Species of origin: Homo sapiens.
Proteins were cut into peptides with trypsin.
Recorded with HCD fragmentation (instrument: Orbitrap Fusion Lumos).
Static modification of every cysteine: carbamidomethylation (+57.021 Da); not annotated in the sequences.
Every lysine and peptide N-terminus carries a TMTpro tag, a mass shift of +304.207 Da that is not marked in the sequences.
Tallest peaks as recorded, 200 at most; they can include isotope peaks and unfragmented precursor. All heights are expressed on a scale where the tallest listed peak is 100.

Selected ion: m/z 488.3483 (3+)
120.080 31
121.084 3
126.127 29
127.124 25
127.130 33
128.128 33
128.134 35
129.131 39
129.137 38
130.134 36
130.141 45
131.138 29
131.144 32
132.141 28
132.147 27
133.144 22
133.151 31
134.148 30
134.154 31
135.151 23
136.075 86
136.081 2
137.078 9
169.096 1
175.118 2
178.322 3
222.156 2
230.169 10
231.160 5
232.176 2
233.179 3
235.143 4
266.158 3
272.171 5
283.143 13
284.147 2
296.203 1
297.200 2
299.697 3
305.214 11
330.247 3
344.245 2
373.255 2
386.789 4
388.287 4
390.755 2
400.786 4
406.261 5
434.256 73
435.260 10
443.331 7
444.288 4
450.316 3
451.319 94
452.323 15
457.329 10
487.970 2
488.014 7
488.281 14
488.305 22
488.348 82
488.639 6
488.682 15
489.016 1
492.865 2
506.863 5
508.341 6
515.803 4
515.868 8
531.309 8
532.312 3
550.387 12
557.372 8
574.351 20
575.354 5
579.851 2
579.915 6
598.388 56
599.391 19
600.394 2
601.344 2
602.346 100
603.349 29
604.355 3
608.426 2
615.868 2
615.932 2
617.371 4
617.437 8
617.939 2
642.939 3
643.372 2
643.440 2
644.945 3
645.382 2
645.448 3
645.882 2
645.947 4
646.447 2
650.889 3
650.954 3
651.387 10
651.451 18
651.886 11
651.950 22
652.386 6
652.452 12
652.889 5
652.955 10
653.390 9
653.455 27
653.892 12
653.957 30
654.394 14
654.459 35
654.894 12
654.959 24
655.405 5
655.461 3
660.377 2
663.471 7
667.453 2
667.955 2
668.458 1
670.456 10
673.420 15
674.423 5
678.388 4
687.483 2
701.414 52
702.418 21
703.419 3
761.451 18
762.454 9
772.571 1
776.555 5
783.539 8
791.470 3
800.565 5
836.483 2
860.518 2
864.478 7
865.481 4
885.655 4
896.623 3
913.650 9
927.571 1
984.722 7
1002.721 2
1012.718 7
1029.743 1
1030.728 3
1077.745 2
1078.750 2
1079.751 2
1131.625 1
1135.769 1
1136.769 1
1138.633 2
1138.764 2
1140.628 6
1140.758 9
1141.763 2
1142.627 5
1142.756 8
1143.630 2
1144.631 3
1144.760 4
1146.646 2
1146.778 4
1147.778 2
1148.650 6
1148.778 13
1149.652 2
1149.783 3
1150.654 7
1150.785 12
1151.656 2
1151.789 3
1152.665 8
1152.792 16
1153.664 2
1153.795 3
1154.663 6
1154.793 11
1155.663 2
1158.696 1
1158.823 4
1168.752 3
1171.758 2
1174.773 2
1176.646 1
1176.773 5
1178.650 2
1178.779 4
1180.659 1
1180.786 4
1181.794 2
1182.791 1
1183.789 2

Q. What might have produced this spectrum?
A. RIILLVK
Confidence: 90%

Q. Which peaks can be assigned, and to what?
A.
* 126.127 = reporter ion
* 127.124 = reporter ion
* 127.130 = reporter ion
* 128.128 = reporter ion
* 128.134 = reporter ion
* 129.131 = reporter ion
* 129.137 = reporter ion
* 130.134 = reporter ion
* 130.141 = reporter ion
* 131.138 = reporter ion
* 131.144 = reporter ion
* 132.141 = reporter ion
* 132.147 = reporter ion
* 133.144 = reporter ion
* 133.151 = reporter ion
* 134.148 = reporter ion
* 134.154 = reporter ion
* 135.151 = reporter ion
* 231.160 = b1^2
* 305.214 = intact tag
* 344.245 = b3^2
* 400.786 = b4^2
* 451.319 = y1
* 452.323 = y1 isotope
* 457.329 = b5^2
* 488.348 = prec^3
* 488.682 = prec^3 isotope
* 489.016 = prec^3 2nd isotope
* 506.863 = b6^2
* 550.387 = y2
* 557.372 = b2-NH3
* 663.471 = y3
* 670.456 = b3-NH3
* 687.483 = b3
* 772.571 = a4
* 776.555 = y4
* 783.539 = b4-NH3
* 800.565 = b4
* 885.655 = a5
* 896.623 = b5-NH3
* 913.650 = b5
* 984.722 = a6
* 1002.721 = y6
* 1012.718 = b6

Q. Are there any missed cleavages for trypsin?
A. Yes, 1; the enzyme did not cut after R1.

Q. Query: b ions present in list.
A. b1, b3, b4, b5 and b6.

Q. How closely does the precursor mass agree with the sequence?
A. Referenced to the computed m/z of 488.3491, the error is -1.7 ppm.